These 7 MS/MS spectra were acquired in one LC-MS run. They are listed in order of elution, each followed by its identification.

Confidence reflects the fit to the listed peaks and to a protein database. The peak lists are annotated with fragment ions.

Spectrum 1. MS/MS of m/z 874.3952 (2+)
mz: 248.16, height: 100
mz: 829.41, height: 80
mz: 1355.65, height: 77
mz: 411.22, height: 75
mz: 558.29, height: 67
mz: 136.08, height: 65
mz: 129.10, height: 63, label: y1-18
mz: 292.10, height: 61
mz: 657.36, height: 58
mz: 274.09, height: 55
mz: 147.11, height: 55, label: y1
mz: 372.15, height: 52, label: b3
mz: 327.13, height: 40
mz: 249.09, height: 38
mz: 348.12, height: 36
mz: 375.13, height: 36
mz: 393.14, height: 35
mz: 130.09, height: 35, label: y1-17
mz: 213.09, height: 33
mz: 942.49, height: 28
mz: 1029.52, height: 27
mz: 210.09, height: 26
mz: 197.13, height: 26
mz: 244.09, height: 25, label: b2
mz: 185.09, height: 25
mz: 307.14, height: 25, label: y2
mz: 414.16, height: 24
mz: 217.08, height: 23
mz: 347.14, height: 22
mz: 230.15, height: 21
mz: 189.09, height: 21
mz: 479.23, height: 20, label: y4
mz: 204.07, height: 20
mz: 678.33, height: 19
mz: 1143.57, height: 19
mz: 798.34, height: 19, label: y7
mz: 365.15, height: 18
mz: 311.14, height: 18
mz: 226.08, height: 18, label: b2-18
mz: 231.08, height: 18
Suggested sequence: NEQIETSFGFDTAC[+57.0215]K picked at isotope +1 (very likely)

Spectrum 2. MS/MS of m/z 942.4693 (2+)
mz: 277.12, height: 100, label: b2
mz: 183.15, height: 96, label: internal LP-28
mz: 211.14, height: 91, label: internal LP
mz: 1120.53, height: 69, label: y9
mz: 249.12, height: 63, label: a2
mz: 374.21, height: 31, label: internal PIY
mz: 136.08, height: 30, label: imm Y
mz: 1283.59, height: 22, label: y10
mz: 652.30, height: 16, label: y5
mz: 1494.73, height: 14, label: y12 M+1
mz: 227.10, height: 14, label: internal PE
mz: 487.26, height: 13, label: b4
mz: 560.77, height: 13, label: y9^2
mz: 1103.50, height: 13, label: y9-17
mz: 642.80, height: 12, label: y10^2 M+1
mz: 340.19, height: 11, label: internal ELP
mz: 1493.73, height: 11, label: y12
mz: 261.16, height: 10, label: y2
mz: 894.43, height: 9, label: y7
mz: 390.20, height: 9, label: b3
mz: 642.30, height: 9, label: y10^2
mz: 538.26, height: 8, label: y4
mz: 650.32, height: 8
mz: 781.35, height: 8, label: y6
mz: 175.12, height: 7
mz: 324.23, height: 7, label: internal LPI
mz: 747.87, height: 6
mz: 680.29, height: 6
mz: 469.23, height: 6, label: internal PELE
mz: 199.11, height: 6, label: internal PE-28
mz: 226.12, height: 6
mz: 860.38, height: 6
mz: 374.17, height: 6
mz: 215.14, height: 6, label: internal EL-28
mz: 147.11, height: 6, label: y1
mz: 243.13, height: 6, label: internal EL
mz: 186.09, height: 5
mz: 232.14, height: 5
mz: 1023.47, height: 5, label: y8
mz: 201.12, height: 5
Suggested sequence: FELPIYPELENNYNK picked at isotope +1 (near certain)

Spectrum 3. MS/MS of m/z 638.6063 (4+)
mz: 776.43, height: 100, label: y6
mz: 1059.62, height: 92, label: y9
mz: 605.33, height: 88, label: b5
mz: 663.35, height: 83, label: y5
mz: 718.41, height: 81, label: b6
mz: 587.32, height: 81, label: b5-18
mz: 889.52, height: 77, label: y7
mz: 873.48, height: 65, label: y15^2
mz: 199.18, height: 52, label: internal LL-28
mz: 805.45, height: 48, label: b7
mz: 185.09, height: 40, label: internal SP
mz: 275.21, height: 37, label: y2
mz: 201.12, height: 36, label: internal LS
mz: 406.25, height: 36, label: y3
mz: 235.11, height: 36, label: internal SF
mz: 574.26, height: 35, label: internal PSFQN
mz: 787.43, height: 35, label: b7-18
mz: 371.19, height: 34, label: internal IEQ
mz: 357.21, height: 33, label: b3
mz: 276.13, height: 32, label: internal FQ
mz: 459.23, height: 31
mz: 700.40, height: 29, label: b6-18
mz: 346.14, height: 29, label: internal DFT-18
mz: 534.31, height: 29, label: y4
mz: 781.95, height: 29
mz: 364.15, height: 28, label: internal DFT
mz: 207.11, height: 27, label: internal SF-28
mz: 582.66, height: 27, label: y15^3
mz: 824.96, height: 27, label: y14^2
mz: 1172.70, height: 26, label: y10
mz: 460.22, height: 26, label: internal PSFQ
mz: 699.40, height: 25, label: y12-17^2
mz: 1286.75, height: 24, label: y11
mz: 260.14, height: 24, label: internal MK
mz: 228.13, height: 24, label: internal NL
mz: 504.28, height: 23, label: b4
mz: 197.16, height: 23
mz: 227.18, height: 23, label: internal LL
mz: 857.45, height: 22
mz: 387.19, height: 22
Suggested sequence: KLDFTLSPSFQNLGLLIEQMKK picked at isotope +1 (near certain)

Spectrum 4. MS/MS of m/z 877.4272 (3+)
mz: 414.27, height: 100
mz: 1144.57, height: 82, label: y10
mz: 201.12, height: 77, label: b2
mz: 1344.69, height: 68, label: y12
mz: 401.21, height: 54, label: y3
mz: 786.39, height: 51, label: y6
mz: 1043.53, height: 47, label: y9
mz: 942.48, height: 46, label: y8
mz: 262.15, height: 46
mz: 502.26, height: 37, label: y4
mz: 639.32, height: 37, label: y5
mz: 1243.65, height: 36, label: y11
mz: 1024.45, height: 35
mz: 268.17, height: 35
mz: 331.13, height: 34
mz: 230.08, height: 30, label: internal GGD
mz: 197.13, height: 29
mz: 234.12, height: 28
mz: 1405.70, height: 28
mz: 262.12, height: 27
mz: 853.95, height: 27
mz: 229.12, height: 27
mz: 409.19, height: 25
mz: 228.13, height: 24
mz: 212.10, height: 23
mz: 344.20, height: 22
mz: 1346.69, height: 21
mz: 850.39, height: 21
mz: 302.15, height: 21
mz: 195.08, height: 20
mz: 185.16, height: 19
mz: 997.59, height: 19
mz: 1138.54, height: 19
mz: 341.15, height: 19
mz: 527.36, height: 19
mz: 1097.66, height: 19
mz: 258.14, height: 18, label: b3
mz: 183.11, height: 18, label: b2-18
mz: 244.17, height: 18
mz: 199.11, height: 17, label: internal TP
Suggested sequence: TVGGDM[+15.9949]EFATFITVTTGVFHTPER picked at isotope +1 (very likely)

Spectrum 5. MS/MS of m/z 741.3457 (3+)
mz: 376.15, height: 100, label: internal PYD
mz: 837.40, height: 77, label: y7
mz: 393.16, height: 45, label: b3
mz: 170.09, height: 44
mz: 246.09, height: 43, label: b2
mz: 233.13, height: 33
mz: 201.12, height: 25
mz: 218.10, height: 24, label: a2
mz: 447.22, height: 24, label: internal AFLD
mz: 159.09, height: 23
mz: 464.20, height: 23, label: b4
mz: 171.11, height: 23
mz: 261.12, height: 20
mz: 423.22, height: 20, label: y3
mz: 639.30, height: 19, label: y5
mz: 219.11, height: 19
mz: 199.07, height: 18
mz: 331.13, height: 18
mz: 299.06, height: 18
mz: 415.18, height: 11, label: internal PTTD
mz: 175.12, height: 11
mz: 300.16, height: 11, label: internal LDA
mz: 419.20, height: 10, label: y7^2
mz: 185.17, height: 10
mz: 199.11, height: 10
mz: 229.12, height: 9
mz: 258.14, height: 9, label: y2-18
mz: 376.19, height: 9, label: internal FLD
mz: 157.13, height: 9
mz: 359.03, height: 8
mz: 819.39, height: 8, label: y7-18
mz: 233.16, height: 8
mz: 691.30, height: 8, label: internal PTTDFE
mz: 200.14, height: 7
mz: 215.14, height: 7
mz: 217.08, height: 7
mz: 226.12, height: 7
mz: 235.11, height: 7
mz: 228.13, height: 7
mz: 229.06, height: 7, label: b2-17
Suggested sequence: NMFAFLDAPYDVPTTDFEK picked at isotope +1 (very likely)

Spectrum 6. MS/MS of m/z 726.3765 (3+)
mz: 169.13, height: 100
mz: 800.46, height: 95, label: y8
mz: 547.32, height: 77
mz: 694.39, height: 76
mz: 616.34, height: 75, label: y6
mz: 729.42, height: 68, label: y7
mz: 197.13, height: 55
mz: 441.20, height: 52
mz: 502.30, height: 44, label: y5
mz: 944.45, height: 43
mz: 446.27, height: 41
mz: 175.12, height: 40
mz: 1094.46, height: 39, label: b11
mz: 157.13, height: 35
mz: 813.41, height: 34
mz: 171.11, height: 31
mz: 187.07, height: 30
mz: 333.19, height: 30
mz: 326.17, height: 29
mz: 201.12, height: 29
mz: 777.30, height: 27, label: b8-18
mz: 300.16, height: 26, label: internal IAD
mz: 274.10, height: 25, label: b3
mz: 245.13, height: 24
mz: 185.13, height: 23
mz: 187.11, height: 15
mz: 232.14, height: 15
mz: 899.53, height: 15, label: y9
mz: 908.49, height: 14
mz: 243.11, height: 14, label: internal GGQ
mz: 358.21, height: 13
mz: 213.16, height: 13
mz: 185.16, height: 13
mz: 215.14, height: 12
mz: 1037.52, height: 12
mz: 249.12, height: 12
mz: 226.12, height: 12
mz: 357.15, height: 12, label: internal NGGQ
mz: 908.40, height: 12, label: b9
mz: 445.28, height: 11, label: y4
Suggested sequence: SGETGDTFIADLAVAINGGQLK (very likely)

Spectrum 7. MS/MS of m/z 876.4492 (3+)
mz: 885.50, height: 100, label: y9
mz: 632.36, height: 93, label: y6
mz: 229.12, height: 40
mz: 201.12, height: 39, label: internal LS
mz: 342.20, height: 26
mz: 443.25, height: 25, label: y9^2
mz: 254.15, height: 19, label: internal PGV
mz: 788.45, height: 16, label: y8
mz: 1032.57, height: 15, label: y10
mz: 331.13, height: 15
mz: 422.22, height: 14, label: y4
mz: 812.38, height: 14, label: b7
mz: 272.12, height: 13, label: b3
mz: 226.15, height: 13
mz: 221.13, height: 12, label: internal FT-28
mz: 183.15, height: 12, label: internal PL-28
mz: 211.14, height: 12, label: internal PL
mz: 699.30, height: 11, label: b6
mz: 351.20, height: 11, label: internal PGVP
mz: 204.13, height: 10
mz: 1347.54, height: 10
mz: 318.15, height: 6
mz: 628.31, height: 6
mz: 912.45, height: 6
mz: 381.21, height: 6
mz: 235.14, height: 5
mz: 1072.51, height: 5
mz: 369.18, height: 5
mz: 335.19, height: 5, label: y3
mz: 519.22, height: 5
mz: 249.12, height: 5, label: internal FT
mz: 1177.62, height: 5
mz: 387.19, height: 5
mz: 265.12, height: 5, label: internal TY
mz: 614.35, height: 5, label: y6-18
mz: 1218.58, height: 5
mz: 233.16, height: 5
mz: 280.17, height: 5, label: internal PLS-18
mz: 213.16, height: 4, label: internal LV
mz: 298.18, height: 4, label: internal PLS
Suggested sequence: VGDTYYLVNSSFTFFPGVPLSTSK picked at isotope +1 (very likely)

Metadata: Proteolysis was carried out with trypsin. The spectra come from Q Exactive, and fragmentation was by HCD.